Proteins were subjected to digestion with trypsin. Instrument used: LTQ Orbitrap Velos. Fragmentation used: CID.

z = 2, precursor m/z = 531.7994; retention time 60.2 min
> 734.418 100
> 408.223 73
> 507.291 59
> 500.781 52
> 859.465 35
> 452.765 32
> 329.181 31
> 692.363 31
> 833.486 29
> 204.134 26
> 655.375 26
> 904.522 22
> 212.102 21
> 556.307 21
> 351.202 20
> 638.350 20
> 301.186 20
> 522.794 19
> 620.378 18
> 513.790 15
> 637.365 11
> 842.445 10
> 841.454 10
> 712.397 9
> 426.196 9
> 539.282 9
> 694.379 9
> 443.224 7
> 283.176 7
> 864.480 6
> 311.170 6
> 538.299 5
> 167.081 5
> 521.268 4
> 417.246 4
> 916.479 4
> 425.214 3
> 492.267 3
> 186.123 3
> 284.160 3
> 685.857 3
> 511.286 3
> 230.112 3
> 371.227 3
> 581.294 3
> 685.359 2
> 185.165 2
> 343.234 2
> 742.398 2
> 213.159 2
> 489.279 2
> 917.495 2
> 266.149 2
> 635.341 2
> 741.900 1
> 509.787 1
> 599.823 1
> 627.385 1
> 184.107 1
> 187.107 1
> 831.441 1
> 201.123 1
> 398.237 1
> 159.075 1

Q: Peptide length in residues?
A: 11 residues long.

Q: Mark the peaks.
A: 734.418 [y7] | 408.223 [y4] | 507.291 [y5] | 859.465 [b9] | 452.765 [y9^2] | 329.181 [b4] | 833.486 [y8] | 204.134 [y2] | 655.375 [b7] | 904.522 [y9] | 212.102 [b3-H2O] | 556.307 [b6] | 351.202 [y3] | 638.350 [b7-NH3] | 301.186 [a4] | 522.794 [precursor-H2O^2] | 620.378 [y6] | 637.365 [b7-H2O] | 842.445 [b9-NH3] | 841.454 [b9-H2O] | 712.397 [b8] | 426.196 [b5-NH3] | 539.282 [b6-NH3] | 443.224 [b5] | 311.170 [b4-H2O] | 538.299 [b6-H2O] | 417.246 [y8^2] | 916.479 [b10] | 425.214 [b5-H2O] | 186.123 [y2-H2O] | 230.112 [b3] | 185.165 [int. IV-CO] | 213.159 [int. IV] | 627.385 [a7] | 187.107 [y2-NH3] | 398.237 [int. AVNI] | 159.075 [b2]

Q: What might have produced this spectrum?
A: GTAVNIVGFGK
Est. probability: 0.99